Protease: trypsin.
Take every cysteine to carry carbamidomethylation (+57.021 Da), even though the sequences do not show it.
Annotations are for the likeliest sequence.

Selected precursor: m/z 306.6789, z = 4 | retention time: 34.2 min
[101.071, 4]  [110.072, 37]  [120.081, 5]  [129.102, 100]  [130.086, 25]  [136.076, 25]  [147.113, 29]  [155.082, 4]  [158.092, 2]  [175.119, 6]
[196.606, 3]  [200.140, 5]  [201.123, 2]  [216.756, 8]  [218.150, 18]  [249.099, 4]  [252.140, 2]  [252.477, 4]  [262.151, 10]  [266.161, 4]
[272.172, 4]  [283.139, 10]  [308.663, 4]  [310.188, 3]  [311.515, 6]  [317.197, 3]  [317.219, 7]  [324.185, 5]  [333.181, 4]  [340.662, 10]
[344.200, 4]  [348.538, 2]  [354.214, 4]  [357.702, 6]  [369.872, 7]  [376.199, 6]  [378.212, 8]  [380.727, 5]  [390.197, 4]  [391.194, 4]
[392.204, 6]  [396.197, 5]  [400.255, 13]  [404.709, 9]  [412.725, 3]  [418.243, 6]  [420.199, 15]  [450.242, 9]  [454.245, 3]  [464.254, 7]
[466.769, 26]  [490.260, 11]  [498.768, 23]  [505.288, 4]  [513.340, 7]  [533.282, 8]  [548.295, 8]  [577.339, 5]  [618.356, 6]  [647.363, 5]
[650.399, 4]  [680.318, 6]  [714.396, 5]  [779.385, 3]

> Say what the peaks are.
147.113 [y1], 218.150 [y2], 317.219 [y3], 464.254 [y4], 577.339 [y5], 714.396 [y6], 357.702 [y6(2+)], 450.242 [y8(2+)], 498.768 [y9(2+)], 647.363 [b6], 324.185 [b6(2+)], 380.727 [b7(2+)], 454.245 [b8(2+)], 129.102 [y1-H2O], 130.086 [y1-NH3], 200.140 [y2-H2O], 201.123 [y2-NH3], 400.255 [y4-CH4SO], 513.340 [y5-CH4SO], 650.399 [y6-CH4SO], 418.243 [y8-CH4SO(2+)], 466.769 [y9-CH4SO(2+)], 490.260 [y9-NH3(2+)], 283.139 [int. PGQ], 420.199 [int. PGQH], 533.282 [int. PGQHI], 680.318 [int. PGQHIM(+15.99)], 101.071 [immonium Q], 110.072 [immonium H]

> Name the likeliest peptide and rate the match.
VKPGQHIM(+15.99)VAK
How sure: 0.99

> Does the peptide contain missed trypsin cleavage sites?
None were missed.

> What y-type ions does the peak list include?
y1, y2, y3, y4, y5, y6, y8 and y9.

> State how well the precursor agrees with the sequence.
The computed m/z is 306.6787; the error is therefore +0.7 ppm.

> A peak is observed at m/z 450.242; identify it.
Identity of m/z 450.242: y8(2+) - the last 8 residues (GQHIMVAK), charge 2+.